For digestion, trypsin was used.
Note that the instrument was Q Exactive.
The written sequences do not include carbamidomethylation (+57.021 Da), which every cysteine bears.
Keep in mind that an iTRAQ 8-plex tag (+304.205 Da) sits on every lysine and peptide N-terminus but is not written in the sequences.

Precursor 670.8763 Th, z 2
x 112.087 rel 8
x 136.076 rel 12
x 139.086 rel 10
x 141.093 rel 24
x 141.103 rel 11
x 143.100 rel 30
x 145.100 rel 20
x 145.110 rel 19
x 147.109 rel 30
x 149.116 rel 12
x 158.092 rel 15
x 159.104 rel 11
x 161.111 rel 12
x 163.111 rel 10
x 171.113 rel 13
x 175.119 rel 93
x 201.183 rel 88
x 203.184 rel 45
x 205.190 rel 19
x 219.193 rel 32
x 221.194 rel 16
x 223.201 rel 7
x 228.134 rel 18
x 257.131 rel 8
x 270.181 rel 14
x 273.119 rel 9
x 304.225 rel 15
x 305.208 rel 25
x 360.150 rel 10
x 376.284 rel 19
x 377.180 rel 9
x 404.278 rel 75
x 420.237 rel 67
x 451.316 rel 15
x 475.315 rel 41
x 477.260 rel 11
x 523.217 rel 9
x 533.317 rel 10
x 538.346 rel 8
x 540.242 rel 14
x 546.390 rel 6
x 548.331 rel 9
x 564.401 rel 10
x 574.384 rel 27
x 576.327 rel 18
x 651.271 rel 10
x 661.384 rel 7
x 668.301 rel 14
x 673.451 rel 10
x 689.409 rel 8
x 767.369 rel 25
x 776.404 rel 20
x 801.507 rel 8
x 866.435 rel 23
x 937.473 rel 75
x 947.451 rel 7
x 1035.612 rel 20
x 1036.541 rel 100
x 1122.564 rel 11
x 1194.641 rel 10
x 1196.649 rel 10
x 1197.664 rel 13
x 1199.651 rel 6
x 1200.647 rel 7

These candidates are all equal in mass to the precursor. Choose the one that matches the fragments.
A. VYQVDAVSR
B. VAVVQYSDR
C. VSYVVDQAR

B.

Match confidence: firm
Peaks accounted for:
112.09	Imm-R-17
136.08	Imm-Y
158.09	y1-17
175.12	y1
270.18	internal AVV
273.12	y2-17
360.15	y3-17
376.28	a1
377.18	y3
404.28	b1
475.32	b2
523.22	y4-17
540.24	y4
546.39	a3
574.38	b3
651.27	y5-17
668.30	y5
673.45	b4
767.37	y6
801.51	b5
866.44	y7
937.47	y8